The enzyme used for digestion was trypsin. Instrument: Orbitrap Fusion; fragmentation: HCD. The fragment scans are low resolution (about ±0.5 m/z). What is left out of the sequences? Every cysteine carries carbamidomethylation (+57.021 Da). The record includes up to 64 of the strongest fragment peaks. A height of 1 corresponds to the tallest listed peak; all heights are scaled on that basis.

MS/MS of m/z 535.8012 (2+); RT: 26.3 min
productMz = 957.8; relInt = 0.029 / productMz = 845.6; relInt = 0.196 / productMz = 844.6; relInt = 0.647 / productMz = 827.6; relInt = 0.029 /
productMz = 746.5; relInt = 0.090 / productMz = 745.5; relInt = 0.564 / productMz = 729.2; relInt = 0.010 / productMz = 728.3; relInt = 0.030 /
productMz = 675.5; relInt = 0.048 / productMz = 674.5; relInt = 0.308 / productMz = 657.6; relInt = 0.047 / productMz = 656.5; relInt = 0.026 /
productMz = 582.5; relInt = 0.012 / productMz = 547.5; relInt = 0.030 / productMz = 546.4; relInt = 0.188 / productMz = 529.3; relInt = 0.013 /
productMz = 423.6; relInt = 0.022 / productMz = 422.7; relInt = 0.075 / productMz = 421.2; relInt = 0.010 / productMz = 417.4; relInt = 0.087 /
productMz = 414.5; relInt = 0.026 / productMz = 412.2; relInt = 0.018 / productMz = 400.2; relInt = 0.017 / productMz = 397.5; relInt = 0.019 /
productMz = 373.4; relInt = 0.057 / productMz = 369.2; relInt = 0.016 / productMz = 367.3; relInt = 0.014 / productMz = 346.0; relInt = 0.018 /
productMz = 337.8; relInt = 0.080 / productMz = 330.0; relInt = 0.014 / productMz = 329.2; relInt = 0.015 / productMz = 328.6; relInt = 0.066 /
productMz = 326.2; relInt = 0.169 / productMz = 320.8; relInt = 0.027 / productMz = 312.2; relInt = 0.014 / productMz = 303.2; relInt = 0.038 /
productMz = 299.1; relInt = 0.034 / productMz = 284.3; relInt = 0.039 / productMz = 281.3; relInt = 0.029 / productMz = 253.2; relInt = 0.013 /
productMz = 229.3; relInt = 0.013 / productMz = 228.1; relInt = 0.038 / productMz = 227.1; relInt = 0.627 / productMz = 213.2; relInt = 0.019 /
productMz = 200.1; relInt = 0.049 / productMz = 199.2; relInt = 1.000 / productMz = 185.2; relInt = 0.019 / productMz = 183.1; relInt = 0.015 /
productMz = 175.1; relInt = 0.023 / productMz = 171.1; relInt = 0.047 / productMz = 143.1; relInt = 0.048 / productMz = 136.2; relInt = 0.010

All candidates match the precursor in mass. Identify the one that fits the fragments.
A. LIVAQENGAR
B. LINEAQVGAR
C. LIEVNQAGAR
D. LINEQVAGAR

Candidate A. Matched b and y ions stand at 14 for A, 6 for B, 6 for C and 6 for D.

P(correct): 99%
Annotation: 175.1 [y1]; 199.2 [a2]; 227.1 [b2]; 303.2 [y3]; 337.8 [y6^2+]; 373.4 [y7^2+]; 417.4 [y4]; 546.4 [y5]; 547.5 [y5 13C]; 656.5 [y6-H2O]; 657.6 [y6-NH3]; 674.5 [y6]; 675.5 [y6 13C]; 745.5 [y7]; 746.5 [y7 13C]; 827.6 [y8-NH3]; 844.6 [y8]; 845.6 [y8 13C]; 957.8 [y9]